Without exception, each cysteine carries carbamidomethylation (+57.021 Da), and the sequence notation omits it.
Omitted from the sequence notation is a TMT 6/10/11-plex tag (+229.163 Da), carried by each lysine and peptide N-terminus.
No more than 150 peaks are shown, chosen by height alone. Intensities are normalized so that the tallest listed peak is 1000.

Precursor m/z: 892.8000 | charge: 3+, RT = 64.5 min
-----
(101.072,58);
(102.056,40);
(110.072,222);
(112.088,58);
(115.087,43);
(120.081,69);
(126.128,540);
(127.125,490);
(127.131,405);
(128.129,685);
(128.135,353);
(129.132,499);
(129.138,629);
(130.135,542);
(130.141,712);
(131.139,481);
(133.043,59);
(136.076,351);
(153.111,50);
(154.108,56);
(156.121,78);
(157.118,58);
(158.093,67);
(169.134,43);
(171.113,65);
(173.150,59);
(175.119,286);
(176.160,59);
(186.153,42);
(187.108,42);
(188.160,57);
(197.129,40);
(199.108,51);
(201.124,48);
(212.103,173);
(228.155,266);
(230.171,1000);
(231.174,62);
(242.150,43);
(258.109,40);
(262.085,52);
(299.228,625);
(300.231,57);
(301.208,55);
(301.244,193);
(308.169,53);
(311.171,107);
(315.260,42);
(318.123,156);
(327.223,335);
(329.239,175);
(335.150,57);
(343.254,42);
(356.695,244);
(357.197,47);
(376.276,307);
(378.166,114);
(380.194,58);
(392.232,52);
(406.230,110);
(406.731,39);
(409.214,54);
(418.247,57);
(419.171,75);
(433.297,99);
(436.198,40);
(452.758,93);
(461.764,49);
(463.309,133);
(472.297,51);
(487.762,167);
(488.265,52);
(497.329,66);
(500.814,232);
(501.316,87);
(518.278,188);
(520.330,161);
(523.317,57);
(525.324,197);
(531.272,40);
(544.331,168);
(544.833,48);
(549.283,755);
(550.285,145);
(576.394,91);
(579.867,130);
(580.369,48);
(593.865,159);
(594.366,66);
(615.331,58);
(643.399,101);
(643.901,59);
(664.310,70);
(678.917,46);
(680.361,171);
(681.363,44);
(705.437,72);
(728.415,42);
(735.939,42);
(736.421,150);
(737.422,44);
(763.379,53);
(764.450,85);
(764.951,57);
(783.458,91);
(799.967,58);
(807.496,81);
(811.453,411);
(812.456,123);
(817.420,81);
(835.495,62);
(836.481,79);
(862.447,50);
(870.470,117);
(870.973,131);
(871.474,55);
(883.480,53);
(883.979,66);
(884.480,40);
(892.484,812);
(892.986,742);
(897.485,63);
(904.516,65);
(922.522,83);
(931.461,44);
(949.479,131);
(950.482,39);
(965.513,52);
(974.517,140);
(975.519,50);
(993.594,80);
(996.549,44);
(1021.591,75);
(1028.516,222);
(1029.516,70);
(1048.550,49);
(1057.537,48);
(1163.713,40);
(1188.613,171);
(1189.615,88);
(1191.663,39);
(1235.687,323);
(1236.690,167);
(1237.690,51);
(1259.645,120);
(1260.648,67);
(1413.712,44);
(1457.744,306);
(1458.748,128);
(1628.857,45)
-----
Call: GSSGPPVYVDLAYIPNHCSGK (0.99)
Mods: only the fixed ones
Molecular formula: C114[13C]8H188N28[15N]2O35S
Calculated mass: 2675.3783 Da
Mass error: -0.1 ppm
Matched intensity: 44%
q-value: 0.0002
Protein match: Microtubule-associated protein 1A (Map1a, Q9QYR6)
Location: 2658-2678
Organism: Mus musculus
Order not shown by the fragments: G1-G4, P6-V7, V9-D10, L11-I14
Annotation: 110.072 (imm. H) | 126.128 (reporter) | 127.125 (reporter) | 127.131 (reporter) | 128.129 (reporter) | 128.135 (reporter) | 129.132 (reporter) | 129.138 (reporter) | 130.135 (reporter) | 130.141 (reporter) | 131.139 (reporter) | 133.043 (imm. C(cam)) | 136.076 (imm. Y) | 230.171 (intact tag) | 231.174 (intact tag isotope) | 376.276 (y1+) | 378.166 (internal YVD) | 409.214 (y5++) | 433.297 (y2+) | 518.278 (b4+) | 520.330 (y3+) | 615.331 (b5+) | 680.361 (y4+) | 681.363 (y4+ isotope) | 783.458 (a7+) | 811.453 (b7+) | 812.456 (b7+ isotope) | 817.420 (y5+) | 931.461 (y6+) | 974.517 (b8+) | 975.519 (b8+ isotope) | 1028.516 (y7+) | 1029.516 (y7+ isotope) | 1188.613 (b10+) | 1189.615 (b10+ isotope)
Looks chimeric with: VPTPNVSVVDLTCR [z=2] - 175.119 (y1+) | 335.150 (y2+) | 436.198 (y3+) | 549.283 (y4+) | 664.310 (y5+) | 763.379 (y6+) | 862.447 (y7+) | 949.479 (y8+) | 1048.550 (y9+) | 1259.645 (y11+) | 1457.744 (y13+)

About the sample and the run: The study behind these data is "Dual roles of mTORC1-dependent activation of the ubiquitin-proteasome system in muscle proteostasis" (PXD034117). Taxonomy: Mus musculus. Experimental condition: material: skeletal muscle. The protease used was trypsin. Instrument of acquisition: Q Exactive HF.